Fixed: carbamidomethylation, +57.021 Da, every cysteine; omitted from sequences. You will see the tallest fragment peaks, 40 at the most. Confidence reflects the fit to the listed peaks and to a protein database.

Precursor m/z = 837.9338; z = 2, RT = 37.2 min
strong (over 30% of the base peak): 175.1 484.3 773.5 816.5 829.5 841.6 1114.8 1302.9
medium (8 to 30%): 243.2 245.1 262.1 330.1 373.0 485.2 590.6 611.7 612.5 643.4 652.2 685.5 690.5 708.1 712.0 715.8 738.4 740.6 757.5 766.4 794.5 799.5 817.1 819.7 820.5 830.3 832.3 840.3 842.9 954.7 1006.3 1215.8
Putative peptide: (+43.01)-SNQSTCITQKPLVR [fair, 70%]
Identified fragments:
175.1 y1
245.1 b2
373.0 b3
484.3 y4
485.2 y4 13C
612.5 y5
652.2 y11++
740.6 y6
816.5 b7-H2O
841.6 y7
954.7 y8
1114.8 y9
1215.8 y10
1302.9 y11

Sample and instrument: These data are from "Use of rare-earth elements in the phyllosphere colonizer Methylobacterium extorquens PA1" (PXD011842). The biological source of the sample is Methylorubrum extorquens PA1. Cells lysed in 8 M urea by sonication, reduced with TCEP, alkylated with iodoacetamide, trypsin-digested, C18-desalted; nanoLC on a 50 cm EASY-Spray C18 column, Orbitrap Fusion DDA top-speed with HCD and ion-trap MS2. Sample details: strain: PA1; material: bacterial cells; setting: in planta (Arabidopsis thaliana phyllosphere). Protein cleavage by trypsin. MS/MS on Orbitrap Fusion, fragmentation by HCD. Low-resolution MS/MS; allow 0.5 m/z on fragment masses.